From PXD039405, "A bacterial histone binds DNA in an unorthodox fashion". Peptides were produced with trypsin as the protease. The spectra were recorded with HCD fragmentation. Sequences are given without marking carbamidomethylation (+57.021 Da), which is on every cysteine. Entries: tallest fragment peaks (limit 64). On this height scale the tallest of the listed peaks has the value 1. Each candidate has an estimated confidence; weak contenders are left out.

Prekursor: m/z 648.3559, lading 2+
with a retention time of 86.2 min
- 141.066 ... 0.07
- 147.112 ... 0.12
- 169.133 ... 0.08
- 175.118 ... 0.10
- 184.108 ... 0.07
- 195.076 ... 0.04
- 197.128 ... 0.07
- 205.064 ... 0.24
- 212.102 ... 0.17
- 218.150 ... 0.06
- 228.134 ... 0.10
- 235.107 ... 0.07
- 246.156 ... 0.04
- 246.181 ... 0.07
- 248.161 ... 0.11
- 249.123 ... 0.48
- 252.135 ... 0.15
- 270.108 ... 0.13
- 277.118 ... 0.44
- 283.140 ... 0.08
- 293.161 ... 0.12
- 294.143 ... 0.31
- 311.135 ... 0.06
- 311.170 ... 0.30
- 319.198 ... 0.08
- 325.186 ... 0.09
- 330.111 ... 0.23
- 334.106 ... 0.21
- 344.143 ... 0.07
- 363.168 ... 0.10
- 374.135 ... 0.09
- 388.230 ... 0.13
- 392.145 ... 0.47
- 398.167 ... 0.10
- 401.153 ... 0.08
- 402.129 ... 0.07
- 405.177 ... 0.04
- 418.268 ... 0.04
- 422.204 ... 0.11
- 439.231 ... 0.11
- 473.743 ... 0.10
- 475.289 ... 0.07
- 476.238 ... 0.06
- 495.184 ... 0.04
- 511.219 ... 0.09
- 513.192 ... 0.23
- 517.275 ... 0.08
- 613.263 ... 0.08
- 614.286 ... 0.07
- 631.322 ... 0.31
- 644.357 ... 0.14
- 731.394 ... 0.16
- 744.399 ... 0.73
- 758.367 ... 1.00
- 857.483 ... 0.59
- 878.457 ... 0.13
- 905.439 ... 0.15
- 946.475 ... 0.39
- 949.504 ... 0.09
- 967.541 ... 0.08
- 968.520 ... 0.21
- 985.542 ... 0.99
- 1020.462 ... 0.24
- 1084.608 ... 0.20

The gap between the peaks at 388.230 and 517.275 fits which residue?
A difference of 129.045 is observed; it matches glutamate (E), residue mass 129.043.

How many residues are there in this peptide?
Its length is 12 residues.

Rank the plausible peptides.
NPVQIINEAAAR
Match confidence: 99%

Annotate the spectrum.
175.12 -> y1; 246.16 -> y2; 388.23 -> y4; 517.28 -> y5; 631.32 -> y6; 744.40 -> y7; 857.48 -> y8; 985.54 -> y9; 1084.61 -> y10; 212.10 -> b2; 311.17 -> b3; 439.23 -> b4; 614.29 -> y6-NH3; 967.54 -> y9-H2O; 968.52 -> y9-NH3; 195.08 -> b2-NH3; 293.16 -> b3-H2O; 294.14 -> b3-NH3; 422.20 -> b4-NH3; 184.11 -> a2; 169.13 -> internal PV-CO; 197.13 -> internal PV; 228.13 -> internal VQ; 325.19 -> internal PVQ

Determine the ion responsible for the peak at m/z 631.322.
Peak at m/z 631.322, assigned y6: the last 6 residues (NEAAAR), charge 1+.

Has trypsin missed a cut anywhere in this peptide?
Missed sites: 0.